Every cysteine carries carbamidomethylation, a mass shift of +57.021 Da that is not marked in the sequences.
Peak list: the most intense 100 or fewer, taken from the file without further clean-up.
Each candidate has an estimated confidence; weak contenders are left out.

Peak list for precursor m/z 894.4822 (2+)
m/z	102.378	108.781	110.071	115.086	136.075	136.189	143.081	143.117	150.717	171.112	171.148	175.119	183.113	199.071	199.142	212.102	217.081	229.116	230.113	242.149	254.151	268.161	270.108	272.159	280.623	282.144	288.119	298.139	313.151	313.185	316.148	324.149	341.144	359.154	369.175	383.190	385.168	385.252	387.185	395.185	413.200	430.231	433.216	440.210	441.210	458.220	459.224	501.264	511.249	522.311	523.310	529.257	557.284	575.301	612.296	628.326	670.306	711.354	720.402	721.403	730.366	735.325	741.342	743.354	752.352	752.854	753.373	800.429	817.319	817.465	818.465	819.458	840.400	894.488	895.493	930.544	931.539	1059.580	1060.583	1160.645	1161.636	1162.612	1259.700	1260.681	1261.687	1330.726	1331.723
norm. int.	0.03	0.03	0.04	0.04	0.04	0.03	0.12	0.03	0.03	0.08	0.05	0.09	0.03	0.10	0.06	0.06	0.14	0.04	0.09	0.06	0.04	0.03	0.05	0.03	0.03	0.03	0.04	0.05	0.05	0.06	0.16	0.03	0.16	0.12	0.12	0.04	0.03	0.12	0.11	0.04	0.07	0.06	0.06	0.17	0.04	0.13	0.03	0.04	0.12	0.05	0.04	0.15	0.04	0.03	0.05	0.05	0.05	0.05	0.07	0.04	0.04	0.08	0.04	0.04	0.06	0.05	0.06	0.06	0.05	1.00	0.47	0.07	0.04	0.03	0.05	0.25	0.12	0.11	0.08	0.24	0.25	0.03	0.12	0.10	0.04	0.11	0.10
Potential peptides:
1. AASDVAITELPPTHPIR [0.99]
Calculated mass: 1786.9577 Da
Matched intensity: 41%
Bonds covered: 10 of 16
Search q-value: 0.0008
From protein: 14-3-3 family protein (DASC09_063320, A0AAV5QVW4)
Order not fixed by the main ion series: D4-I7, P12-T13, P15-I16
What each peak is: [(110.071, "H immonium"), (115.086, "a2"), (143.081, "b2"), (175.119, "y1"), (212.102, "b3-H2O"), (230.113, "b3"), (385.252, "y3"), (433.216, "internal-PPTH"), (522.311, "y4"), (628.326, "b7"), (711.354, "b8-H2O"), (720.402, "y6"), (721.403, "y6+i"), (800.429, "y7-NH3"), (817.465, "y7"), (818.465, "y7+i"), (840.400, "b9-H2O"), (930.544, "y8"), (1059.580, "y9"), (1060.583, "y9+i"), (1160.645, "y10")]

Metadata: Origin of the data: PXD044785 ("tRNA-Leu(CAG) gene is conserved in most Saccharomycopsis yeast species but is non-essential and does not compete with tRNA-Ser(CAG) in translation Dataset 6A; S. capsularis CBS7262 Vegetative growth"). Sample origin: Saccharomycopsis capsularis. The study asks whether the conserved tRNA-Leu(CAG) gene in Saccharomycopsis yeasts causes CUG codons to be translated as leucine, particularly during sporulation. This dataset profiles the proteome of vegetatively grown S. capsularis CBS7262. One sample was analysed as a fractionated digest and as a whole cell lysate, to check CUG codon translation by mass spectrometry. Recorded for this sample: strain: CBS7262; material: cells; time: vegetative growth, 3 days; medium: YPD agar. The proteins had been digested by trypsin. The peptide ions were fragmented by HCD; the mass spectrometer was Q Exactive.